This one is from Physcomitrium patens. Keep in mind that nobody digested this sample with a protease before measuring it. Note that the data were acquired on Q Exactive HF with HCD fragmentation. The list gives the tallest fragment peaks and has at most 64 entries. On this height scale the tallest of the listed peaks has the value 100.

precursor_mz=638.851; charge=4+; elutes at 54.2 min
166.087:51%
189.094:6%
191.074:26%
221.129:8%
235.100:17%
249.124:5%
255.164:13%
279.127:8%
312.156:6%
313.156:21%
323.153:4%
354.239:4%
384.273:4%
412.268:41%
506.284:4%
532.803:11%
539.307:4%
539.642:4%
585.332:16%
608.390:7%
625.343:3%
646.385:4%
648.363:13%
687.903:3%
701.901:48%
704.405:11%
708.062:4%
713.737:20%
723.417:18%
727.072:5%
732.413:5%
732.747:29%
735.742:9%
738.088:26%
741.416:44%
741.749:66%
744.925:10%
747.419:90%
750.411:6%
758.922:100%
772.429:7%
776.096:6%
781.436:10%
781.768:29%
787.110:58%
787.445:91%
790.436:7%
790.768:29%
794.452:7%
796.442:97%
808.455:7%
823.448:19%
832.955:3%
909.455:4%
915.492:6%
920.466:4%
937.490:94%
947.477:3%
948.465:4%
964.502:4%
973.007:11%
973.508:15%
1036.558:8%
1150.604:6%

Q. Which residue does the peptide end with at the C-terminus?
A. Phenylalanine, i.e. F.

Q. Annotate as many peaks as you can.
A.
m/z 166.09: y1 +F
m/z 313.16: y2 +F
m/z 823.45: y7
m/z 937.49: y8 +N
m/z 1036.56: y9 +V
m/z 1150.60: y10 +N
m/z 915.49: y16++
m/z 973.01: y17++ +D
m/z 412.27: b4
m/z 255.16: b5++ +P
m/z 608.39: b6 +V
m/z 723.42: b7 +D
m/z 532.80: b10++ +NAR
m/z 701.90: b13++ +PLQ
m/z 758.92: b14++ +N
m/z 506.28: b14+++
m/z 808.46: b15++ +V
m/z 539.31: b15+++
m/z 648.36: b18+++ +NGR
m/z 713.74: b20+++ +PV
m/z 747.42: b21+++ +T
m/z 796.44: b22+++ +F
m/z 920.47: y8-NH3
m/z 964.50: y17-NH3++
m/z 750.41: b14-NH3++
m/z 384.27: a4
m/z 221.13: internal TF-CO
m/z 249.12: internal TF
m/z 312.16: internal PVD
m/z 539.64: b15+++ isotope
m/z 973.51: y17++ isotope

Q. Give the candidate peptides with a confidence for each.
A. RAAIPVDNARPLQNVNGRPVTFF
Match probability: 0.99

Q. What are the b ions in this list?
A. b4, b5, b6, b7, b10, b13, b14, b15, b18, b20, b21 and b22.

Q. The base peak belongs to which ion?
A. m/z 758.922 represents b14++, namely the first 14 residues (RAAIPVDNARPLQN), charge 2+.

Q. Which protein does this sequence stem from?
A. Alpha-carbonic anhydrase domain-containing protein (LOC112284350, A0A7I4EI16), residues 309 to 331 (shared; other genes: 4).